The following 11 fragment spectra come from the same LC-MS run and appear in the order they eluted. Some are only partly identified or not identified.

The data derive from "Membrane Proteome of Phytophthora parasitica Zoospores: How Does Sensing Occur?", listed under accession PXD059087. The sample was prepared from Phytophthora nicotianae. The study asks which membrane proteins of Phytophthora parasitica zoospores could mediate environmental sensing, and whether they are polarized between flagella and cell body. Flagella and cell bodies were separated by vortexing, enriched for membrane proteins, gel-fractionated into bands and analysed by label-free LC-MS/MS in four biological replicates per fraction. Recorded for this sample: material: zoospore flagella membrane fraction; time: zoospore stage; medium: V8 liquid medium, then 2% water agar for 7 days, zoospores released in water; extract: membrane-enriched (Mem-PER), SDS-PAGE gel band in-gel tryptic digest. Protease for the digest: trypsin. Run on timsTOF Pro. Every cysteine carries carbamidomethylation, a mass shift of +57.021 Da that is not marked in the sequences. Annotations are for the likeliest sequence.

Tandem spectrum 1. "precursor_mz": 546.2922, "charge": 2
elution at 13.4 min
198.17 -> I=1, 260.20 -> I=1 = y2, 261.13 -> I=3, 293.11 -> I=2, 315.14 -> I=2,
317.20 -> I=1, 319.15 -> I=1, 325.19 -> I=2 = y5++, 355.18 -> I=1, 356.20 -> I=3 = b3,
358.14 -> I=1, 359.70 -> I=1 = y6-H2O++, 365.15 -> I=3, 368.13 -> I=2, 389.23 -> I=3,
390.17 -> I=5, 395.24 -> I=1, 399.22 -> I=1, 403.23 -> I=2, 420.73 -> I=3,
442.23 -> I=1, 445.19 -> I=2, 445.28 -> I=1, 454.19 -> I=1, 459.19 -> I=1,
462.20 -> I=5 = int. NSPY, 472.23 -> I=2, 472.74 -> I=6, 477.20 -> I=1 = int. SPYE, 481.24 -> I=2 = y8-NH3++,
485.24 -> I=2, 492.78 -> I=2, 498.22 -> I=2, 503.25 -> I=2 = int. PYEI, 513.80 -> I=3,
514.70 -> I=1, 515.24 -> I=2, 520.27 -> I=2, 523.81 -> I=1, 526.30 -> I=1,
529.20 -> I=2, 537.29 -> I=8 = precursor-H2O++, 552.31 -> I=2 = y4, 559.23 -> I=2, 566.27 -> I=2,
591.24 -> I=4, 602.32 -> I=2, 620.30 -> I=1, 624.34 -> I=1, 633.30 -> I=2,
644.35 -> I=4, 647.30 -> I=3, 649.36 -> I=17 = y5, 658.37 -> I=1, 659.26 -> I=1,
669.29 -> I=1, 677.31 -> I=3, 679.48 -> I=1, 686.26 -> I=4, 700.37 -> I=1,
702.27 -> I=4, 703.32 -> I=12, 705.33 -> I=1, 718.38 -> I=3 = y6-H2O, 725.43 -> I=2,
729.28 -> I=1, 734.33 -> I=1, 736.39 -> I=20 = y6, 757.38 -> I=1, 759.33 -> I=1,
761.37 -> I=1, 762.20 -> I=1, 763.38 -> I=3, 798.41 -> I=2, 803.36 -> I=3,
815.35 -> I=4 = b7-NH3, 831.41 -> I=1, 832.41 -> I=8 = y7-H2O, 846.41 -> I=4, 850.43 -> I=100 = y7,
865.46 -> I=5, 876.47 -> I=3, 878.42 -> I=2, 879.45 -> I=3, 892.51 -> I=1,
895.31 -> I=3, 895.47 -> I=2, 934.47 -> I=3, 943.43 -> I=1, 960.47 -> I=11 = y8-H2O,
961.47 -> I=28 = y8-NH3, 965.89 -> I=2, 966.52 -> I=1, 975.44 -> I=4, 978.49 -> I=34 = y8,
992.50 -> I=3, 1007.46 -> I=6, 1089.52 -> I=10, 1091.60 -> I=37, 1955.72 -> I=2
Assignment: IQNSPYEIK (confidence 99%)

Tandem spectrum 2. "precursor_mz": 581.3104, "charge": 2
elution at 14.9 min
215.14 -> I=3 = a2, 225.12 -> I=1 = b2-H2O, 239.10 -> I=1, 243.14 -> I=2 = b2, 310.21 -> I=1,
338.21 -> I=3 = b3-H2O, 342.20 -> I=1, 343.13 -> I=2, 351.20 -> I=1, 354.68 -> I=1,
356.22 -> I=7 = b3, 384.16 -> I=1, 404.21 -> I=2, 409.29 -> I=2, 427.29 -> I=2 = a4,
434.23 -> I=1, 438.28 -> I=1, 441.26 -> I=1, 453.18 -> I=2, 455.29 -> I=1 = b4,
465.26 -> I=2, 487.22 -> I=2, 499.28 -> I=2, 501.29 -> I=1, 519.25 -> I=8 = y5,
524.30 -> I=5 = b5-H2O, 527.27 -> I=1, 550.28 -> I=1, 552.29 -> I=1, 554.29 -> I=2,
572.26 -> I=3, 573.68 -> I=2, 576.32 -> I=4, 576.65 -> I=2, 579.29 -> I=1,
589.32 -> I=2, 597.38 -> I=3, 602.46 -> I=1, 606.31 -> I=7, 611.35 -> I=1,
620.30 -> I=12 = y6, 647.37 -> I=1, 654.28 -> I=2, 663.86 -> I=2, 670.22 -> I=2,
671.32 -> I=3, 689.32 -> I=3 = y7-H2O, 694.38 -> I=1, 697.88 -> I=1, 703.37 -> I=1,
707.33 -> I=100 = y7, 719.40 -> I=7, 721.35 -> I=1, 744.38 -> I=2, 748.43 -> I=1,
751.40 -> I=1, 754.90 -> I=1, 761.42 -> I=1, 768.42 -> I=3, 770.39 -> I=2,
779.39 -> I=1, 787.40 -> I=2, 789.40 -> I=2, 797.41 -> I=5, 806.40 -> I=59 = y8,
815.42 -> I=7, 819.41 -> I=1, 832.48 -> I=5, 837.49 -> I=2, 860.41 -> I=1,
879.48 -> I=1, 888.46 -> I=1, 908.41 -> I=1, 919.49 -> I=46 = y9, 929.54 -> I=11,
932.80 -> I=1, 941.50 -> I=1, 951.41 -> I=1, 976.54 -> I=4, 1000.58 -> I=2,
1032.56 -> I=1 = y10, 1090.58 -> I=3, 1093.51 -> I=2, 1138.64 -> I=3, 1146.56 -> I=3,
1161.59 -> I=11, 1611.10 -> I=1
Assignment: EILVSTSGAER (confidence 99%)

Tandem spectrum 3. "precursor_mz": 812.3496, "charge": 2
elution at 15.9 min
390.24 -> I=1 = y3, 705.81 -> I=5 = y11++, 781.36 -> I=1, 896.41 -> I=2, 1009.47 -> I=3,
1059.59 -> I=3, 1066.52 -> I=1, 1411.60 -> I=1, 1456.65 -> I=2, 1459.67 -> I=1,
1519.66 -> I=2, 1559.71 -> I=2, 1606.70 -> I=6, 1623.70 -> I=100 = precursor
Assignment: NVDNDWM[Oxidation]DEVKDK (confidence 60%) or something unlisted (confidence 40%)

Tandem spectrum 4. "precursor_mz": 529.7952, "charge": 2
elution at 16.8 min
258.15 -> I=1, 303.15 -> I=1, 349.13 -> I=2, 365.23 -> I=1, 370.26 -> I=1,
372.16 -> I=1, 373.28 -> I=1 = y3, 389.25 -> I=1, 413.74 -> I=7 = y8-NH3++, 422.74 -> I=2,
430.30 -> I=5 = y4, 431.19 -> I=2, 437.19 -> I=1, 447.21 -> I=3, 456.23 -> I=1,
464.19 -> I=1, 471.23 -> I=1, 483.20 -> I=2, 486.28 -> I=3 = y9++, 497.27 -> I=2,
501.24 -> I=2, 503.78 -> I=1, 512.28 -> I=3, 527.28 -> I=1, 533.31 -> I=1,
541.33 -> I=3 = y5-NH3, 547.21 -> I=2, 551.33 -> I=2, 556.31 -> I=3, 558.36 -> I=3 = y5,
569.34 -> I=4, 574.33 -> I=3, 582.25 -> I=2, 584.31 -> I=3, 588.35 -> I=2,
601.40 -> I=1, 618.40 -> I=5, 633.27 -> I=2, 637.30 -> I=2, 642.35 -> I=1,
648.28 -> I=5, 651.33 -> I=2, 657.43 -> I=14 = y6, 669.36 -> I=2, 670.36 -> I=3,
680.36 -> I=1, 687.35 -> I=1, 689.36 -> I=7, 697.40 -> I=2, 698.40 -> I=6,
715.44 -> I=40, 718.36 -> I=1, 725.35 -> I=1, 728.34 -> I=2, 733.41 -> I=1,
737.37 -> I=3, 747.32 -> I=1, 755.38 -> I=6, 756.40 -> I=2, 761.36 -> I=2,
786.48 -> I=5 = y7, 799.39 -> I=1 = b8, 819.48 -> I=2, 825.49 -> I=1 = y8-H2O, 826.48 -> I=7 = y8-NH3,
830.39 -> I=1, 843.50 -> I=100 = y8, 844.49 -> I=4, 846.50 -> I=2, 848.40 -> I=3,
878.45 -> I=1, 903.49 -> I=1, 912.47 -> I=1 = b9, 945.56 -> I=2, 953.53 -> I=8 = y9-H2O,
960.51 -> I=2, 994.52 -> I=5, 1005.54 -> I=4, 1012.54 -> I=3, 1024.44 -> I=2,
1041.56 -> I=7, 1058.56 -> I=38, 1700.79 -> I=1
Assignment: SQGEVQGLLK (confidence 99%)

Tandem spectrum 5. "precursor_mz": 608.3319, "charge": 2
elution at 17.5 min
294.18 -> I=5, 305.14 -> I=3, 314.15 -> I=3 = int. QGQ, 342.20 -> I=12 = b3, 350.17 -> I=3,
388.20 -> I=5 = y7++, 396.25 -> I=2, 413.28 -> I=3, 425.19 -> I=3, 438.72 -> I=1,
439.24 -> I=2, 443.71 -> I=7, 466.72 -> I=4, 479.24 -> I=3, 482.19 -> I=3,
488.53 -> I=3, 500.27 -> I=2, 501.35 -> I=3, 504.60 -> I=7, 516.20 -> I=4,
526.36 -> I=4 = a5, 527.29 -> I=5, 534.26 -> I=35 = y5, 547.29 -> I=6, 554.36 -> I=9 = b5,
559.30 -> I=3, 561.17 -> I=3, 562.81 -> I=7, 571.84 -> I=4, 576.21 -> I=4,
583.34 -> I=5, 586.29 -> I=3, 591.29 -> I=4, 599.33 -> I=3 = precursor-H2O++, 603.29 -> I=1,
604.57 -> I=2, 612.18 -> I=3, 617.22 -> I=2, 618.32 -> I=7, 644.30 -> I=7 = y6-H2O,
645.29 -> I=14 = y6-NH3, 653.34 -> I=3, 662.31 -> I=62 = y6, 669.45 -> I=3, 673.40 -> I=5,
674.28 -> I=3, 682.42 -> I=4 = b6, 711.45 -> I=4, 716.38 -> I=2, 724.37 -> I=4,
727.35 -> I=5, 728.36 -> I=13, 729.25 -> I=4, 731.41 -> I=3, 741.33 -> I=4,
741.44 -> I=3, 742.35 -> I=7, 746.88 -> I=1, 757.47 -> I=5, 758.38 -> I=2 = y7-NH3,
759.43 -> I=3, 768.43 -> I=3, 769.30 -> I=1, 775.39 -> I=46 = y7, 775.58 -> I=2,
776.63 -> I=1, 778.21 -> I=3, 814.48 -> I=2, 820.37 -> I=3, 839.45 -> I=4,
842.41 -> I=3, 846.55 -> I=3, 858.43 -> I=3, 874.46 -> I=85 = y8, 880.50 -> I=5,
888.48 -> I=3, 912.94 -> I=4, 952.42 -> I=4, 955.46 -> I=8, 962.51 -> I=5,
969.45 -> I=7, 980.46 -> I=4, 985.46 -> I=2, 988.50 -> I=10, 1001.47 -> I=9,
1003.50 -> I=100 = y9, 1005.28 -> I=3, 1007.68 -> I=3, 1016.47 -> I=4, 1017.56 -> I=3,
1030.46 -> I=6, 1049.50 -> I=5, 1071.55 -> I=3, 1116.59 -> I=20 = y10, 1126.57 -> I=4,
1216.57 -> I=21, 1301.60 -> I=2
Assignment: VIEVLQGQSDK (confidence 99%)

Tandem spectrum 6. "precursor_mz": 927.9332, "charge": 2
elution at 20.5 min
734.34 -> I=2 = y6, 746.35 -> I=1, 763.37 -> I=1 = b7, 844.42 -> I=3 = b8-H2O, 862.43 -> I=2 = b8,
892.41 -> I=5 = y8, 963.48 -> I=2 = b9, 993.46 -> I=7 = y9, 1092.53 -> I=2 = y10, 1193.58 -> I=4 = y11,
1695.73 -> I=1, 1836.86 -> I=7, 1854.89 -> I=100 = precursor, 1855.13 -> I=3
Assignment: FGLESQTVTGTTDQQSR (confidence 90%)

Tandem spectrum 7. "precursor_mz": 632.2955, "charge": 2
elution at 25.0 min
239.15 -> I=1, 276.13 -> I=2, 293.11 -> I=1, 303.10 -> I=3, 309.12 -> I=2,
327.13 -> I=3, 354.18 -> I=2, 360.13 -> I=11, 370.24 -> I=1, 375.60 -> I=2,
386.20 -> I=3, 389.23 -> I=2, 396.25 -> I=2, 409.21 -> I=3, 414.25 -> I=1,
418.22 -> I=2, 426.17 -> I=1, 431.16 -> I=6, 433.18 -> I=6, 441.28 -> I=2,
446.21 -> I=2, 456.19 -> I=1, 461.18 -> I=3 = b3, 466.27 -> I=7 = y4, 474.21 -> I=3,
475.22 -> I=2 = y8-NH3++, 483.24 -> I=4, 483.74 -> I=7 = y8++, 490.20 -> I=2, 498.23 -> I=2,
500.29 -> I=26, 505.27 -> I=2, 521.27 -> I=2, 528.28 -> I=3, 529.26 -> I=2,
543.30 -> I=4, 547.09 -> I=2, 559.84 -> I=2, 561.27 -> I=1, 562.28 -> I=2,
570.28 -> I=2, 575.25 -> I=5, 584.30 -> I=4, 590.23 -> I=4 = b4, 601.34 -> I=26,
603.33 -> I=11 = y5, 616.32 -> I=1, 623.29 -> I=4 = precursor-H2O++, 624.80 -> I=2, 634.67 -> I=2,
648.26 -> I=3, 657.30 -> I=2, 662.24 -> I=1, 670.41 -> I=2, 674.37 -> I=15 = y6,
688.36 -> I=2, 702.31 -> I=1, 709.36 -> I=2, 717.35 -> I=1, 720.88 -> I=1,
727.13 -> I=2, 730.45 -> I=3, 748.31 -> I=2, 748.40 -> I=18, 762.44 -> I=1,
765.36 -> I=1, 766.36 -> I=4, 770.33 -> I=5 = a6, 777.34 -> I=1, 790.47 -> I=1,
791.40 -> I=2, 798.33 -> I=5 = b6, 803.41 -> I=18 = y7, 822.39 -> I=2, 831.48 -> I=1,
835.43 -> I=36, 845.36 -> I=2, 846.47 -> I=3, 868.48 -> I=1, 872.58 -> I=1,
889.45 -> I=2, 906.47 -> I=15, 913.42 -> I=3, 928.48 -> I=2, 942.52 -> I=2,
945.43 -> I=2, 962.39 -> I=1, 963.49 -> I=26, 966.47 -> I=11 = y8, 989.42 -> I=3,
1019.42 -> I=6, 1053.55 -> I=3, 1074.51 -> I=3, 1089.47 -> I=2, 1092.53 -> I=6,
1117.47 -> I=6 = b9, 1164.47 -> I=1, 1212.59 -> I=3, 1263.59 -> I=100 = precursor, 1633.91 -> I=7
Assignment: [Gln->pyro-Glu]-QWYEAHYGVK (confidence 99%)

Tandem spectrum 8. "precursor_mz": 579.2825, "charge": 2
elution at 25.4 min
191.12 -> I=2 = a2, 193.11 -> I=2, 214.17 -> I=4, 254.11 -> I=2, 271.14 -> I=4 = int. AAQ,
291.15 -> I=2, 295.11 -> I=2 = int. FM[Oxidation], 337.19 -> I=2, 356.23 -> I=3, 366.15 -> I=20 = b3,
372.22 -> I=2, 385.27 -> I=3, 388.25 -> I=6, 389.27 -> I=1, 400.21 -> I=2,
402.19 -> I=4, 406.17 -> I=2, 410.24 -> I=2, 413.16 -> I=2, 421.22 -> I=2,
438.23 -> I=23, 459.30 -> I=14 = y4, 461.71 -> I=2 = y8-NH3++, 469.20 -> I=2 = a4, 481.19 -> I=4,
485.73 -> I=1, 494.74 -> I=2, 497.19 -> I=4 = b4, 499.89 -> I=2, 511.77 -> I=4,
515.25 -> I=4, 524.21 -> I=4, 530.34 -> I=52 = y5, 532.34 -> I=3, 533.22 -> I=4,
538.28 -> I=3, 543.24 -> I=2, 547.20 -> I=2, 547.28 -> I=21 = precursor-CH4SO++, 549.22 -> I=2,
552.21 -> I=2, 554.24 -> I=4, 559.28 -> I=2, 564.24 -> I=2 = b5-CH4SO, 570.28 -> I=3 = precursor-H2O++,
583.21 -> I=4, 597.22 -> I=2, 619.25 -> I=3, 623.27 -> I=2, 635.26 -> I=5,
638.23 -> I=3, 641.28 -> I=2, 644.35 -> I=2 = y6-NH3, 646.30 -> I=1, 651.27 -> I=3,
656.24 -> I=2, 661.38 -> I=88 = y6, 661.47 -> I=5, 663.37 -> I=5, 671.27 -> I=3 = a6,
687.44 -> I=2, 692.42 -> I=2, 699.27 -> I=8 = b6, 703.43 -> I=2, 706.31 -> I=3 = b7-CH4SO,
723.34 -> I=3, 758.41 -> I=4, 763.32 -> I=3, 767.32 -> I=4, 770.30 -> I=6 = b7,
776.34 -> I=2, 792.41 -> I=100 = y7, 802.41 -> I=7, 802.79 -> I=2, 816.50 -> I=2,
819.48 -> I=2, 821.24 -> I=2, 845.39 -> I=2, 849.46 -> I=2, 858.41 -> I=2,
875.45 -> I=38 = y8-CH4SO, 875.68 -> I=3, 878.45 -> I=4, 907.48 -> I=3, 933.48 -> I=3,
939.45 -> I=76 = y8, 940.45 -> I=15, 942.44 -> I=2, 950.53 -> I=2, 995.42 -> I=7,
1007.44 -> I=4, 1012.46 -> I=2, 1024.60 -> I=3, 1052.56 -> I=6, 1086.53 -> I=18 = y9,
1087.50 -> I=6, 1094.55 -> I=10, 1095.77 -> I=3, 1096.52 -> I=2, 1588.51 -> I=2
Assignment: AFM[Oxidation]MMAAQIK (confidence 99%)

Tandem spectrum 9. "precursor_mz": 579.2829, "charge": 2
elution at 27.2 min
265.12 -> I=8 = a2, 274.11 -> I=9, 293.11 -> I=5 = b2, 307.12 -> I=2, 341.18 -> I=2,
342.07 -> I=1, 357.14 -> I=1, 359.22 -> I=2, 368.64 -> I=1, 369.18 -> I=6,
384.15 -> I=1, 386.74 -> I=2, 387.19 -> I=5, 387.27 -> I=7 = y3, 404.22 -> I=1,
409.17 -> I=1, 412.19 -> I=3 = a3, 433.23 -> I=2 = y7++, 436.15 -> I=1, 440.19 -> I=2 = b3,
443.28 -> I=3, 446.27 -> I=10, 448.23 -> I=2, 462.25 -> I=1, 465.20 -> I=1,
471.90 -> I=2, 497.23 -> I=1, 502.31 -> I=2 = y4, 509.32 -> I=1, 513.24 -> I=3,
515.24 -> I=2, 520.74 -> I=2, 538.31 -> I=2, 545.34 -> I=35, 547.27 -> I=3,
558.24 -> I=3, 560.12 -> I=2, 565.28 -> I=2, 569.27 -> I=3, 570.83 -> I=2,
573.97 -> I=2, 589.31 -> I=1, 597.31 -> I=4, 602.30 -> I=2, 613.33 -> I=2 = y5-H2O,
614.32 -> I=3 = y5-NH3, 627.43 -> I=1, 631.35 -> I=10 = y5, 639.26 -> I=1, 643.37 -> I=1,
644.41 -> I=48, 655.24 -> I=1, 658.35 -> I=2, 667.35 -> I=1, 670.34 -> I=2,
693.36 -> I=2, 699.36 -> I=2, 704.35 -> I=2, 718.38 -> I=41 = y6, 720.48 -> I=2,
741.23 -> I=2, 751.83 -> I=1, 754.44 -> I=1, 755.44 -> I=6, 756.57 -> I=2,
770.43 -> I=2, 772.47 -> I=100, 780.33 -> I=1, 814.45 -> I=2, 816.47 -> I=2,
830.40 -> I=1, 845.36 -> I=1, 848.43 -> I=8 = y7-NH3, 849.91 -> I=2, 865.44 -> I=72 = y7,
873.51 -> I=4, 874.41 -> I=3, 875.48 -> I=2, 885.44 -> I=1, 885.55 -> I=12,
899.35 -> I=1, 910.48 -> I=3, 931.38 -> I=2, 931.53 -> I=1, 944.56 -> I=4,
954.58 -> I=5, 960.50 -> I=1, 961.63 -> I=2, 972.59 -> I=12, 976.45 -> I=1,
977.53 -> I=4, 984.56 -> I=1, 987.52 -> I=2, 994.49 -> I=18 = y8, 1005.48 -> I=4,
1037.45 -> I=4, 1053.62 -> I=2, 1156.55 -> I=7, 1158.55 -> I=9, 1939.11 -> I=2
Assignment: YEFSEDVLR (confidence 99%)

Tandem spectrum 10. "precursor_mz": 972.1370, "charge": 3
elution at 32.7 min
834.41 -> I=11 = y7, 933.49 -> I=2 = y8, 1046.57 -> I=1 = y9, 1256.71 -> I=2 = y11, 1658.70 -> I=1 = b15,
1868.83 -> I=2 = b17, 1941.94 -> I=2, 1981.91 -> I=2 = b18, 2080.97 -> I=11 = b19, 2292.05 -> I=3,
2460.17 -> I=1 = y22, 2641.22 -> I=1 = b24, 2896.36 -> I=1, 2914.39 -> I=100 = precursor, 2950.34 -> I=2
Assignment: DPLESDENQGNTKDDPILVPSFNDVR (confidence 60%) or something unlisted (confidence 40%)

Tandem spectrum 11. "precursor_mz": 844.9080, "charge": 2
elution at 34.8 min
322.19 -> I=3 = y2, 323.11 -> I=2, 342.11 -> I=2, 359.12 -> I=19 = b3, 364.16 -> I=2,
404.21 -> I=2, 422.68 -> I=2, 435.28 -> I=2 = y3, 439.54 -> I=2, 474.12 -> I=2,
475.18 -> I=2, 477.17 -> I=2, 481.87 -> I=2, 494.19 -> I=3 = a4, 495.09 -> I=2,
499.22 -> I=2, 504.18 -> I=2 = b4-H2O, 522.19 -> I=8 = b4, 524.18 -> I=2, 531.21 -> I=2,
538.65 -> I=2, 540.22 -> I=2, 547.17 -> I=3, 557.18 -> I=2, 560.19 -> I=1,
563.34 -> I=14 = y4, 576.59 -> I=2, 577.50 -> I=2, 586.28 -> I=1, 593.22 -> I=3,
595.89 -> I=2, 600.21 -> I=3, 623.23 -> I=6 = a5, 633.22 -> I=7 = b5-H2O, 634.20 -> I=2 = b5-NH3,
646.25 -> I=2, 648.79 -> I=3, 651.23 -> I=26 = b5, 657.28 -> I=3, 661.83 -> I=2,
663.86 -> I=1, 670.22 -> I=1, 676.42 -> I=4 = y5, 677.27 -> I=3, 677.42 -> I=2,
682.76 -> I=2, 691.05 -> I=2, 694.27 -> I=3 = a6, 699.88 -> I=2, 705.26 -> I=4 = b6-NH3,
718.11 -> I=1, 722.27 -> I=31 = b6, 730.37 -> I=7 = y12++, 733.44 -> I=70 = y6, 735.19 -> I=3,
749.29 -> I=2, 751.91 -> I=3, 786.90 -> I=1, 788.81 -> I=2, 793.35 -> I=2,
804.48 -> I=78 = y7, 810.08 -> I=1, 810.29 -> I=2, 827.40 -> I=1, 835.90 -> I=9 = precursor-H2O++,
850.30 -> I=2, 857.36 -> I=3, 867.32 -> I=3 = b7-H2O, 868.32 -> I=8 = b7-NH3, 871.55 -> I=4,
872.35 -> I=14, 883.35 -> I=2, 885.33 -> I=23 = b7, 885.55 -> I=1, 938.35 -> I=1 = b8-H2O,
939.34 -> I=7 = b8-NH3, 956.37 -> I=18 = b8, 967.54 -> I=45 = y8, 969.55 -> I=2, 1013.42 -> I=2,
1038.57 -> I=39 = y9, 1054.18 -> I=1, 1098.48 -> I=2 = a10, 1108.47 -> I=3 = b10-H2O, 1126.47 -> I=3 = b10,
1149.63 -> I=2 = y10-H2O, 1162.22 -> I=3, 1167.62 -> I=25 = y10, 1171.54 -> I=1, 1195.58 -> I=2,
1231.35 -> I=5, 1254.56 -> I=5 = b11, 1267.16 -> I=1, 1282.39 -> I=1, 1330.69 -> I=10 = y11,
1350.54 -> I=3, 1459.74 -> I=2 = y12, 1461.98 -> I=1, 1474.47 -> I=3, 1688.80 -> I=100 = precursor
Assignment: NDEYEAYAGLQLFR (confidence 99%)